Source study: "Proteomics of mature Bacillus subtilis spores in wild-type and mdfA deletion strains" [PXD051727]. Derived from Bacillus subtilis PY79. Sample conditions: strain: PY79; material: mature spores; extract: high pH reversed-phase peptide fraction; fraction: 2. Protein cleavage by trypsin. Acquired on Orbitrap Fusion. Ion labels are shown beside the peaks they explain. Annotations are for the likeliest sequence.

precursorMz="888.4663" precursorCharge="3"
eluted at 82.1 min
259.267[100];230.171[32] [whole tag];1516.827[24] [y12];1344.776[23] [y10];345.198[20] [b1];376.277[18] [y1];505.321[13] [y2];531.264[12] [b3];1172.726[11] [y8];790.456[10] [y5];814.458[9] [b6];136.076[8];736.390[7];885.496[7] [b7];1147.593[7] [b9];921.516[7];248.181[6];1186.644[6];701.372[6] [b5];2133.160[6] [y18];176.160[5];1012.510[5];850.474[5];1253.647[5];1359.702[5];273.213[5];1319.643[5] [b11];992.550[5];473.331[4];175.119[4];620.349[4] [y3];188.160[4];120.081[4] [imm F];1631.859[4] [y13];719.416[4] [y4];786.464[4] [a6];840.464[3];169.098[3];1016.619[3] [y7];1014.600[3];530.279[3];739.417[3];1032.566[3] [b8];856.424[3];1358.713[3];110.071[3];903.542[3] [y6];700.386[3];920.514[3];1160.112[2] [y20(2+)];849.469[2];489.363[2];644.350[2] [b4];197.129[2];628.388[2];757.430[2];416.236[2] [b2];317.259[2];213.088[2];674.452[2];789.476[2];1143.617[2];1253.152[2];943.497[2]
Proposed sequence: (tmt)-N(deam)ADLGLAFDGDGDRLIAVDEK(tmt)
How sure: weak, 50%
Also possible: (tmt)-N(deam)ADIGLAFDGDGDRLIAVDEK(tmt) [weak, 50%]
These differ only by I and L, which have the same mass.
Neutral mass: 2662.377 Da